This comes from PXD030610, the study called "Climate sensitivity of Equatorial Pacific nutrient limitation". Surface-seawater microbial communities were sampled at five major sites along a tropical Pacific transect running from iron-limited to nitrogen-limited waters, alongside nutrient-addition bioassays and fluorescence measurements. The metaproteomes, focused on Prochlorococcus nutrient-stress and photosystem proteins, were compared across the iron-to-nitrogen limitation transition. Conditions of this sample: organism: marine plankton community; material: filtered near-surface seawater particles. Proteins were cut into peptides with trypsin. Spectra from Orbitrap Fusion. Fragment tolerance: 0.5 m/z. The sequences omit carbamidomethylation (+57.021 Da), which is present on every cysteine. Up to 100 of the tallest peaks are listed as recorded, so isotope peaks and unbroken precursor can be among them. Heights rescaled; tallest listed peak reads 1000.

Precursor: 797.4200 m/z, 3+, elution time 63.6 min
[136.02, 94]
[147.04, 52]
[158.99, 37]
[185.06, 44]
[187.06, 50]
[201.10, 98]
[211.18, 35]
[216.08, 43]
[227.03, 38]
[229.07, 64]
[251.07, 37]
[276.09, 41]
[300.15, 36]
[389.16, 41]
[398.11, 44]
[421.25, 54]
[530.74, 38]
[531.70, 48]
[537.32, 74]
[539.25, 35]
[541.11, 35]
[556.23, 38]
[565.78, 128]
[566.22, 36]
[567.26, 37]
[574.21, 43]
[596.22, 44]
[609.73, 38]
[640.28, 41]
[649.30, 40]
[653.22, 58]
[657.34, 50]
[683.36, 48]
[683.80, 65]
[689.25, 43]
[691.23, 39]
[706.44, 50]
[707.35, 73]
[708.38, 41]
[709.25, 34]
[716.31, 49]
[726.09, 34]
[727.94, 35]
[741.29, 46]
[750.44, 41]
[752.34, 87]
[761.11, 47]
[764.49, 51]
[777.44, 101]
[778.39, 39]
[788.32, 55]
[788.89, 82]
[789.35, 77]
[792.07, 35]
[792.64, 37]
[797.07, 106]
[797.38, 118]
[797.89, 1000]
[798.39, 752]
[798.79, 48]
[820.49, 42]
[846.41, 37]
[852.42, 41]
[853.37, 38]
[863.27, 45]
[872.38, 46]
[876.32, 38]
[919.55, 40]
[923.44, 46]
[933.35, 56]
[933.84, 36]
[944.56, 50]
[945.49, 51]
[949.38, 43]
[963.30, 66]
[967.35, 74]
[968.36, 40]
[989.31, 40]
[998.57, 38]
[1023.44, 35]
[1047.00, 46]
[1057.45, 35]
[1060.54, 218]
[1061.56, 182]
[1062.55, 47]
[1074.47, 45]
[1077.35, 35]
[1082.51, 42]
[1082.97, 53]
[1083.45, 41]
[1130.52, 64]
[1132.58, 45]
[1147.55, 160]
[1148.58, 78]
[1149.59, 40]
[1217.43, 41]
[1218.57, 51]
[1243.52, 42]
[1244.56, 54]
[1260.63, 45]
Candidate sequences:
* AHASTQGVTNYLSPSVAGFLLEK (confidence 99%)
Chemical formula: C107H168N28O34
Calculated mass: 2389.2278 Da
Error: +4.3 ppm
Bond coverage: 15 of 22
Neutral mass: 2389.238 Da
Order not shown by the fragments: A1-Q6, T9-N10, F19-L20
Assignments: 1060.54 = y10, 1061.56 = y10 M+1, 1147.55 = y11, 565.78 = b11^2+, 777.44 = y7, 136.02 = Y immonium, 752.34 = b8, 1148.58 = y11 M+1, 967.35 = b10, 963.30 = y9, 653.22 = b7, 147.04 = y1, 706.44 = y6, 1260.63 = y12, 596.22 = b6, 949.38 = b10-18, 574.21 = y11^2+, 1243.52 = b12, 389.16 = y3, 276.09 = y2, 968.36 = b10 M+1, 649.30 = y5, 778.39 = y7 M+1, 530.74 = y10^2+, 876.32 = y8